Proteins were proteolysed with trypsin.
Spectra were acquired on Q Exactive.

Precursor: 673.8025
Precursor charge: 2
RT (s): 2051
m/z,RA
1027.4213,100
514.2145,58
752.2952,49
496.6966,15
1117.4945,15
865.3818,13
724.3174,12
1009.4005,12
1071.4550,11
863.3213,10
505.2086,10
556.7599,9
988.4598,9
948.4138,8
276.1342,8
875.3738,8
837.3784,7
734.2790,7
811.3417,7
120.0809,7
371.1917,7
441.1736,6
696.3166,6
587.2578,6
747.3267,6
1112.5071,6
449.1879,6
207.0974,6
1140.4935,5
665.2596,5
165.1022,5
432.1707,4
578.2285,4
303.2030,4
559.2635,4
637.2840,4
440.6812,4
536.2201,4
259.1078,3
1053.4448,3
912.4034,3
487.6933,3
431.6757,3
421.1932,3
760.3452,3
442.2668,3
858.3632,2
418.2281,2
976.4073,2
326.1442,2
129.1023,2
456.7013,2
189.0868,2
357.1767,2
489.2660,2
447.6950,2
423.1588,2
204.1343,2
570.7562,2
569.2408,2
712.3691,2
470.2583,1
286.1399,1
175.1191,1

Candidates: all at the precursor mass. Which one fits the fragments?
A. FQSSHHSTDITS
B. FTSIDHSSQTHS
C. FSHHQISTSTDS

It is A, FQSSHHSTDITS.

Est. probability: 99%
Matched peaks: 120.0809 -> imm(F), 189.0868 -> y2-H2O+, 207.0974 -> y2+, 259.1078 -> b2-NH3+, 276.1342 -> b2+, 326.1442 -> int(HST), 441.1736 -> int(HSTD), 447.6950 -> b8-H2O++, 449.1879 -> int(SSHH), 456.7013 -> b8++, 505.2086 -> b9-H2O++, 514.2145 -> b9++, 559.2635 -> a5+, 569.2408 -> b5-H2O+, 570.7562 -> b10++, 587.2578 -> b5+, 696.3166 -> a6+, 724.3174 -> b6+, 760.3452 -> y7+, 811.3417 -> b7+, 912.4034 -> b8+, 1009.4005 -> b9-H2O+, 1027.4213 -> b9+, 1112.5071 -> a10+, 1140.4935 -> b10+